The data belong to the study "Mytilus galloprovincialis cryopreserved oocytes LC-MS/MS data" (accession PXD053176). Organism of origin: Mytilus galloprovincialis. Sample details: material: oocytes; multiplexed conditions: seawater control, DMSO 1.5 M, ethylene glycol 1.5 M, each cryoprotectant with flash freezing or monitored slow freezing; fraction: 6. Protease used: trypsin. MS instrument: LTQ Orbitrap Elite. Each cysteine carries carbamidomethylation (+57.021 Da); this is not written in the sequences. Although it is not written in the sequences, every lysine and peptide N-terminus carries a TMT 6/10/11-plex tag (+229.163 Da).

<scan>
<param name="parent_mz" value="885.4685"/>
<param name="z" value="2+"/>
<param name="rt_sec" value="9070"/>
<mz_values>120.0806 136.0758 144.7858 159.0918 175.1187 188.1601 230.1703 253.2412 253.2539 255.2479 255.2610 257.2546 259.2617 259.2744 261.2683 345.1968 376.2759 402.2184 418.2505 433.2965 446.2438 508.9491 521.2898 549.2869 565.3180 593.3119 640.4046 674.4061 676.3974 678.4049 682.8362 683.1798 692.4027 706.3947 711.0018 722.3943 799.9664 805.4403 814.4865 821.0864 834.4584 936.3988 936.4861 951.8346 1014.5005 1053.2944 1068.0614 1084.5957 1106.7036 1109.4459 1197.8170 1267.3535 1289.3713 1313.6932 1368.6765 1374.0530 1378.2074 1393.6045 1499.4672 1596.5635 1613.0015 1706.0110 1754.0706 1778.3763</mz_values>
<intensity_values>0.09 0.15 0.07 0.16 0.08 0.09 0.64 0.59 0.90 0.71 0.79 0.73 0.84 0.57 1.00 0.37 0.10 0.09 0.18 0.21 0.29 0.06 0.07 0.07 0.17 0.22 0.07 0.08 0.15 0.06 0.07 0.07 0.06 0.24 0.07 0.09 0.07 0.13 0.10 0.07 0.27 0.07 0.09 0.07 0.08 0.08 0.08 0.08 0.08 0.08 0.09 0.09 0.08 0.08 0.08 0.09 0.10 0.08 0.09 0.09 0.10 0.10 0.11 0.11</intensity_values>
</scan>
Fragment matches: 230.1703 intact tag, 345.1968 b1, 446.2438 b2, 834.4584 b5, 706.3947 b4, 593.3119 b3, 433.2965 y2, 418.2505 a2, 565.3180 a3, 159.0918 W immonium, 676.3974 y4, 805.4403 y5, 376.2759 y1, 120.0806 F immonium, 936.4861 y6, 678.4049 a4
What it could be:
1. DTFLQMEGWGK (99%)
Error: +0.0 ppm
Matched intensity: 26%
Cleavages seen: 9 of 10
Protein match: Beta-galactosidase (MGAL_10B090828, A0A8B6G6H2)
Taxon: Mytilus galloprovincialis
Neutral mass: 1768.922 Da
Order taken from the database: G8-W9